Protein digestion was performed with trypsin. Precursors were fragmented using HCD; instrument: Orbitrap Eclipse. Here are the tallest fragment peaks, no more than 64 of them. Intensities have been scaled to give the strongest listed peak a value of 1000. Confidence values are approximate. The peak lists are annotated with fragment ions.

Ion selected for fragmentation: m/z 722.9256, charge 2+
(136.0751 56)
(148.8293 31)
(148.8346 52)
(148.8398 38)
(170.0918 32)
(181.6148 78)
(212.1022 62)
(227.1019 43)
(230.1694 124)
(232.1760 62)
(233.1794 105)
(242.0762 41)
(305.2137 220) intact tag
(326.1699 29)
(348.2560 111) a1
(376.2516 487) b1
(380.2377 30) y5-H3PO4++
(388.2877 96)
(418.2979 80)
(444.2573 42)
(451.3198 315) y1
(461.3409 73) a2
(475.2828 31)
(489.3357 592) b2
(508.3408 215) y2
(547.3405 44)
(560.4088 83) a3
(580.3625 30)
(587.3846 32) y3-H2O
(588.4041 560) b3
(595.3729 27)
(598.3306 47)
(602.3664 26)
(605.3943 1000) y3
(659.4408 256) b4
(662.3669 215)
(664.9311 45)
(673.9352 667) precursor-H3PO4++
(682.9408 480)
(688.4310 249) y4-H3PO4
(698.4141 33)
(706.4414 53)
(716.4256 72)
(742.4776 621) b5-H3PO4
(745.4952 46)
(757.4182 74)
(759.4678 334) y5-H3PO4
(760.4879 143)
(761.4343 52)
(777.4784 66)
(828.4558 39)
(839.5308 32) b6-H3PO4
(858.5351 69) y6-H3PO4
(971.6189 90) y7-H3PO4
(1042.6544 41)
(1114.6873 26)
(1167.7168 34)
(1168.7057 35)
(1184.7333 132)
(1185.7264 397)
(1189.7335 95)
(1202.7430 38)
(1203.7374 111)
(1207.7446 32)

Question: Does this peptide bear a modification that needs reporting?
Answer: Yes. Reportable: a TMTpro tag on the N-terminus, phosphorylation on T5 and a TMTpro tag on K8.

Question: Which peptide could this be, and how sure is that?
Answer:
1) (+304.21)-ALVAT(+79.97)PGK(+304.21) (99%)

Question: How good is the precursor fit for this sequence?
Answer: The m/z calculates to 722.9247, so the error is +1.3 ppm.

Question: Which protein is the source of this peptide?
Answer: Nucleolin (NCL, P19338), residues 117 to 124.

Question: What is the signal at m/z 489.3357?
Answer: You are looking at b2 at m/z 489.3357, which corresponds to the first 2 residues (AL), charge 1+.

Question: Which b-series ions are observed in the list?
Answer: b1, b2, b3 and b4.